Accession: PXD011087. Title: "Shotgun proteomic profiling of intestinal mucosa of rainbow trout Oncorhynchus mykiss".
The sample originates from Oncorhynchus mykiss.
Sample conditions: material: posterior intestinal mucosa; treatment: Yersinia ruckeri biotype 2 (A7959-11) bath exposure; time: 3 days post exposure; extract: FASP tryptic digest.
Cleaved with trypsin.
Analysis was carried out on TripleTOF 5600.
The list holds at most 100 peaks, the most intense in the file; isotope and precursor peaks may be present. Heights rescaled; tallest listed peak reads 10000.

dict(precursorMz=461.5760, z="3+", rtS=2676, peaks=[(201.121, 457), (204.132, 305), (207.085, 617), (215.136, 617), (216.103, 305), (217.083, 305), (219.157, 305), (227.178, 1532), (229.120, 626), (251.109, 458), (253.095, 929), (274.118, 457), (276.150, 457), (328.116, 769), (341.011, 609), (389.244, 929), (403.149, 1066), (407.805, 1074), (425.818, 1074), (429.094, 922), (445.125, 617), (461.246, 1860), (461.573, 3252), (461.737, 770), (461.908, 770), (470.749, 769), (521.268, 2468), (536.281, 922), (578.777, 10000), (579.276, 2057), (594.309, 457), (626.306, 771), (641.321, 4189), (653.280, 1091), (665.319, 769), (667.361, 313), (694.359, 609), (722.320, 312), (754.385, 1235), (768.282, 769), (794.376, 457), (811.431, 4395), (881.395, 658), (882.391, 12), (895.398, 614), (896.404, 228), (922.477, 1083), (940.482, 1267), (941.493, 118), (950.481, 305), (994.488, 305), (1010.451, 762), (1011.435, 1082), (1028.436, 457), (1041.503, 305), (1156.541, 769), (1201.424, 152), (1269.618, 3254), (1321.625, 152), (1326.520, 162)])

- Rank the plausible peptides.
  LIDTEGIHDLEK (very high, 99%)

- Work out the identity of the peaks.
  - 389.244: y3
- 641.321: y5
- 811.431: y7
- 940.482: y8
- 470.749: y8(2+)
- 1041.503: y9
- 521.268: y9(2+)
- 1156.541: y10
- 578.777: y10(2+)
- 1269.618: y11
- 227.178: b2
- 994.488: b9
- 922.477: y8-18
- 626.306: y11-18(2+)
- 217.083: internal DT
- 229.120: internal ID
- 253.095: internal HD
- 403.149: internal DTEG
- 579.276: y10(2+) isotope
- 941.493: y8 isotope

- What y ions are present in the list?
  y3, y5, y7, y8, y9, y10 and y11.